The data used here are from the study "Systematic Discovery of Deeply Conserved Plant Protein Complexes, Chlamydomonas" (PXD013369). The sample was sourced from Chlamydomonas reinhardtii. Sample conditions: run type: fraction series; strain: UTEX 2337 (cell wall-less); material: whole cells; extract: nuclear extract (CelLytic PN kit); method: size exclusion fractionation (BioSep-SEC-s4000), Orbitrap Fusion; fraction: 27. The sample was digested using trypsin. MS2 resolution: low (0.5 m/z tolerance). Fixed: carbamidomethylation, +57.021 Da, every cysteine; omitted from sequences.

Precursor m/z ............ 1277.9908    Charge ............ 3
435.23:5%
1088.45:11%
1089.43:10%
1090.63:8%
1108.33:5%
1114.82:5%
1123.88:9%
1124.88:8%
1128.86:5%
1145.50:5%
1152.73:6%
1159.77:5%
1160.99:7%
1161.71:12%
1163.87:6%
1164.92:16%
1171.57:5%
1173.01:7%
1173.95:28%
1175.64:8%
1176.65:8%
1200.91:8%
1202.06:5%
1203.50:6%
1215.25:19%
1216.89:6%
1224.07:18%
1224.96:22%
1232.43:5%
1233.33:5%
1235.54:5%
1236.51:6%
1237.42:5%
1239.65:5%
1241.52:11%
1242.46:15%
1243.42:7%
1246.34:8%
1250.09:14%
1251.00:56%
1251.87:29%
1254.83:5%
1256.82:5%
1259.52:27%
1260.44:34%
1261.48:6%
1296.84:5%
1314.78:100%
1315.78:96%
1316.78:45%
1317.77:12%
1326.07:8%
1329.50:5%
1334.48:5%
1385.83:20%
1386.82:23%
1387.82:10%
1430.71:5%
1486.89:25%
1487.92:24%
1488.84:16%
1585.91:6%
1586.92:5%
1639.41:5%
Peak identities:
1314.78 → y14
1315.78 → y14 13C
1259.52 → b23^2
1486.89 → y16
1487.92 → y16 13C
1385.83 → y15 or b12
1224.07 → y25^2 or b22^2
1123.88 → y23^2 or b20^2
1175.64 → b10
1296.84 → y14-H2O
Match: DIDFINDKLTPLAEVMTTDLVTAPEGTTADAAGALLK at M+1 (very low); else DIDFIN[Deamidated]DKLTPLAEVMTTDLVTAPEGTTADAAGALLK (very low)
The 1 Da shift has two readings: isotope or deamidation.
Measured neutral mass: 3830.951 Da (M+1 peak)